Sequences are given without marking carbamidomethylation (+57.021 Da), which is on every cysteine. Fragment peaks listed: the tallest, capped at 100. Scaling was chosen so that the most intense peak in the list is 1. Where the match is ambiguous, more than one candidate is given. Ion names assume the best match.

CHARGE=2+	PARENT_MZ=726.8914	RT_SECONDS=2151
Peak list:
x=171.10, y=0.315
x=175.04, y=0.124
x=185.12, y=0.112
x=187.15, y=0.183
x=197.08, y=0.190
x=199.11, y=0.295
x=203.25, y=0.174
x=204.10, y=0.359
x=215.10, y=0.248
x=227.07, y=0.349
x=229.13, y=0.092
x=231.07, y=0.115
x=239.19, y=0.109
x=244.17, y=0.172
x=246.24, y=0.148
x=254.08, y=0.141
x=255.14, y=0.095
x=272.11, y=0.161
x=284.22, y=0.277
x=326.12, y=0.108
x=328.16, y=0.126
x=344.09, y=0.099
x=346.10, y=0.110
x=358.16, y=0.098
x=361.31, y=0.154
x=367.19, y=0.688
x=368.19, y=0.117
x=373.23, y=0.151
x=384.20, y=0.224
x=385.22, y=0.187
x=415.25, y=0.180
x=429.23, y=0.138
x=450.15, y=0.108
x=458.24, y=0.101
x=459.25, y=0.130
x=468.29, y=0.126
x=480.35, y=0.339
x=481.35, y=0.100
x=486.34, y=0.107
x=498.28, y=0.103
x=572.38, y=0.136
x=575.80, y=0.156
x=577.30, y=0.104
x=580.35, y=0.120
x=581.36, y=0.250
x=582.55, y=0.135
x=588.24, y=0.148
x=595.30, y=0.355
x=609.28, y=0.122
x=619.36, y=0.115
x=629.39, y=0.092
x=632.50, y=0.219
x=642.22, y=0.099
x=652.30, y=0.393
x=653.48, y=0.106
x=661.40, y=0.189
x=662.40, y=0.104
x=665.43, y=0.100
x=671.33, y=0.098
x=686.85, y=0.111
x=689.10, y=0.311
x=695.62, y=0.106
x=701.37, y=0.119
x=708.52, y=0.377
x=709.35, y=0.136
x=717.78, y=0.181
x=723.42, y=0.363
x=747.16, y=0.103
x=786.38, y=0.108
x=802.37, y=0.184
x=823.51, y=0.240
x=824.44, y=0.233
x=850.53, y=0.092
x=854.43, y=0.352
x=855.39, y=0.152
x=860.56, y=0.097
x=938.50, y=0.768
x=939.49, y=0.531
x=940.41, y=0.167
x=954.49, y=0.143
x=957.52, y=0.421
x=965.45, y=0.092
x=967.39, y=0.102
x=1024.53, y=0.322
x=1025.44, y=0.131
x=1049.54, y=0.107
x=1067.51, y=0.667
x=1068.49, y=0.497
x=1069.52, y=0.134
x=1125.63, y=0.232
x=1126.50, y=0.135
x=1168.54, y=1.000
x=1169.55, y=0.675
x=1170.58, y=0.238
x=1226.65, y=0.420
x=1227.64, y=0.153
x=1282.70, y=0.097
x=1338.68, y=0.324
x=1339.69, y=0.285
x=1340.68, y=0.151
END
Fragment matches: y2 246.24, y3 361.31, y6 652.30, y7 723.42, y8 854.43, y9 967.39, y10 1024.53, y11 1125.63, y12 1226.65, y13 1339.69, b2 227.07, b3 328.16, b4 429.23, b5 486.34, y2-17 229.13, b5-18 468.29, a2 199.11, a5 458.24, y5 or b6-18 581.36, y6 13C 653.48, y8 13C 855.39, y10 13C 1025.44, y11 13C 1126.50, y12 13C 1227.64, y13 13C 1340.68
Peptide: LLTTGLMAAGYDVK
Match confidence: secure, 99%
Other contenders: n/a
PTMs: none
Elemental formula: C65H109N15O20S
Calculated mass: 1451.7694 Da
Precursor error: -0.8 ppm
Matched intensity: 24%
Backbone bonds with an ion: 10 of 13
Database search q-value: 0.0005

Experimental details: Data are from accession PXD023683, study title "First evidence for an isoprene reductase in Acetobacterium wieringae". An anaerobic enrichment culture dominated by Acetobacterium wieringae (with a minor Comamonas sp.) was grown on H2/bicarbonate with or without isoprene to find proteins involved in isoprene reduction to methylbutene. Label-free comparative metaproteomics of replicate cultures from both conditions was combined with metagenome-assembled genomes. Experimental condition: organism: enrichment culture (Acetobacterium wieringae and Comamonas sp.); material: cells; medium: H2/bicarbonate minimal medium; treatment: isoprene; time: 10 days. Protease used: trypsin. Acquisition details: instrument Orbitrap Fusion Lumos, fragmentation HCD. Low-resolution MS/MS; allow 0.5 m/z on fragment masses.